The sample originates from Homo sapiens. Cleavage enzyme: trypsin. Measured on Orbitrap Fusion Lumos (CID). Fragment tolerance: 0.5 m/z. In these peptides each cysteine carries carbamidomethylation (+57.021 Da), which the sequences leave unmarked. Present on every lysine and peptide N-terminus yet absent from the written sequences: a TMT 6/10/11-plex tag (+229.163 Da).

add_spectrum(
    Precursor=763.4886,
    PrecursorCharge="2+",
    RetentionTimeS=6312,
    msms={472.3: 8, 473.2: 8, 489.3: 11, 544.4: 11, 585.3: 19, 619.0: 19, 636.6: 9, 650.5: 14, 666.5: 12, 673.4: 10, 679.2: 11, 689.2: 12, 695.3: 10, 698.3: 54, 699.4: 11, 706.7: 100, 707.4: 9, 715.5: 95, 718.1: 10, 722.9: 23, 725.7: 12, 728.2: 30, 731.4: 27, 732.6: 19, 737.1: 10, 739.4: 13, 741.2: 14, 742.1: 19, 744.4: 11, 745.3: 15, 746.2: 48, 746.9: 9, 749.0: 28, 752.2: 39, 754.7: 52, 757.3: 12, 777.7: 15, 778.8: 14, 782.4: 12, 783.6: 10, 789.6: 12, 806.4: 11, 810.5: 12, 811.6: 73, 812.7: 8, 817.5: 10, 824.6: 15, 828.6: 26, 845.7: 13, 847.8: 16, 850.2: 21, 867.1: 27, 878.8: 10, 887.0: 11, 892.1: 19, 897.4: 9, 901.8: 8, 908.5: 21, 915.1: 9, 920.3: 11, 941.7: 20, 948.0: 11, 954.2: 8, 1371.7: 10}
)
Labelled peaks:
  472.3 b2
  489.3 y2
  585.3 b3
  715.5 y4
  754.7 parent-H2O++
  811.6 b5
  812.7 b5 13C
  828.6 y5
  908.5 b6
  941.7 y6
Assignment: NQLLIPELK [secure]
Calculated monoisotopic mass: 1524.9645 Da
Mass error: -1.2 ppm
Explained intensity: 27%
Cleavages seen: 6 of 8
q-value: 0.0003
From protein: Chromodomain-helicase-DNA-binding protein 6 (CHD6, Q8TD26)
Location: 1191-1199
Species: Homo sapiens
Residues the ladder does not order: N1-Q2, L8-K9